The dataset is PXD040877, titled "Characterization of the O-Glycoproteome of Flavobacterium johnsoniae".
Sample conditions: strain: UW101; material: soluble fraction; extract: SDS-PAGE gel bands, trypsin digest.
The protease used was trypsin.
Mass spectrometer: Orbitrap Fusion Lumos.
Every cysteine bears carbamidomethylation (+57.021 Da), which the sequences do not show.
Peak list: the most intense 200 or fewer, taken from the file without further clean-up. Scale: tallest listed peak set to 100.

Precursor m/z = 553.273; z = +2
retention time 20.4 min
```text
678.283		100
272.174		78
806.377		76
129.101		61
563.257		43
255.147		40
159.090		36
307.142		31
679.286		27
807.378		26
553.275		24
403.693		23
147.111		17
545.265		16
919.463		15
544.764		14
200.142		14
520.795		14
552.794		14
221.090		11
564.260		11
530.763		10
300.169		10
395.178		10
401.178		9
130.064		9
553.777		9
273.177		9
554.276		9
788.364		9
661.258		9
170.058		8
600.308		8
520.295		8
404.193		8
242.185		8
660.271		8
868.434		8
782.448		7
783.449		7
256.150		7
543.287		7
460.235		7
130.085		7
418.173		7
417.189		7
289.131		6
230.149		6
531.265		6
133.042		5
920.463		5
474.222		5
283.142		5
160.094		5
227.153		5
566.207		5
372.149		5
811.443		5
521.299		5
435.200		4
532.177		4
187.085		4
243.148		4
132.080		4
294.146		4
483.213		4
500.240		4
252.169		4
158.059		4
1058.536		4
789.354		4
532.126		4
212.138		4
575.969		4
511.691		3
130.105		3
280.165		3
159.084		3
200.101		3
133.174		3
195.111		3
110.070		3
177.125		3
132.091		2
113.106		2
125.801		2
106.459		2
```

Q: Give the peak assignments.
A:
- 129.101: y1-H2O
- 130.085: y1-NH3
- 130.105: y1-H2O isotope
- 133.042: immonium C(cam)
- 147.111: y1
- 159.090: immonium W
- 160.094: immonium W isotope
- 200.101: int. AQ
- 242.185: int. LK
- 272.174: a2
- 273.177: a2 isotope
- 289.131: y2-H2O
- 300.169: b2
- 307.142: y2
- 372.149: int. N[Deamidated]GAQ
- 395.178: y7-NH3++
- 403.693: y7++
- 404.193: y7++ isotope
- 417.189: y3-H2O
- 418.173: y3-NH3
- 435.200: y3
- 460.235: y8++
- 543.287: b4
- 544.764: precursor-NH3++
- 545.265: precursor-NH3++ isotope
- 553.275: precursor++
- 553.777: precursor++ isotope
- 554.276: precursor++ 2nd isotope
- 563.257: y5
- 564.260: y5 isotope
- 600.308: b5
- 661.258: y6-NH3
- 678.283: y6
- 679.286: y6 isotope
- 789.354: y7-NH3
- 806.377: y7
- 807.378: y7 isotope
- 919.463: y8
- 920.463: y8 isotope

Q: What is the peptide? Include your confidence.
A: WLKN[Deamidated]GAQCK
Confidence: almost certain

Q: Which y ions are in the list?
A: y1, y2, y3, y5, y6, y7 and y8.